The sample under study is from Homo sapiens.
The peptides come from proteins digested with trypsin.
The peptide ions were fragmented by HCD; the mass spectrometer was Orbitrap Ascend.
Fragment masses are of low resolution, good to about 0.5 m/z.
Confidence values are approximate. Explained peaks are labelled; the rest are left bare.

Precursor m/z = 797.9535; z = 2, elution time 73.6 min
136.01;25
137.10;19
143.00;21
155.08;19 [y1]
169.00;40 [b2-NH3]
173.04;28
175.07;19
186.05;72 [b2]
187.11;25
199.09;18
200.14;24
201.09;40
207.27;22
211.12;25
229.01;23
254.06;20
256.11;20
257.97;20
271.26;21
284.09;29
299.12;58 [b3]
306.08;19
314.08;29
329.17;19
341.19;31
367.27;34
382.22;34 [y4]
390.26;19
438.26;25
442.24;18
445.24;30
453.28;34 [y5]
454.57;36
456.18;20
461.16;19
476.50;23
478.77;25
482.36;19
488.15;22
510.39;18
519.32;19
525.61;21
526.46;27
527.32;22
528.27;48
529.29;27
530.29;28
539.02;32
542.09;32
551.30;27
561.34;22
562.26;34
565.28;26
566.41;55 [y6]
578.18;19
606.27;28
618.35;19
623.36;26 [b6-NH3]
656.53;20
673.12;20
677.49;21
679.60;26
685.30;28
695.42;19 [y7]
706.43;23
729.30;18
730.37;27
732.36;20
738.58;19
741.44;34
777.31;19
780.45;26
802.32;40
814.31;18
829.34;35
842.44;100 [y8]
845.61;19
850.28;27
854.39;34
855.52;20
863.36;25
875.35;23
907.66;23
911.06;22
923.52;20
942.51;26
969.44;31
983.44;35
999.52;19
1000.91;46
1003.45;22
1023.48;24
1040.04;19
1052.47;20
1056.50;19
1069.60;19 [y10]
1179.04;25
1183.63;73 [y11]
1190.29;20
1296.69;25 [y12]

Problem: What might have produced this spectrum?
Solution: ANLINNIFELAGLGK[+8.0142], 99%

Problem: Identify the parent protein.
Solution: Leucyl-cystinyl aminopeptidase (LNPEP, Q9UIQ6), residues 729 to 743.

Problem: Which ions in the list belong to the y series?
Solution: y1, y4, y5, y6, y7, y8, y10, y11 and y12.

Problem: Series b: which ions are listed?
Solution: b2 and b3.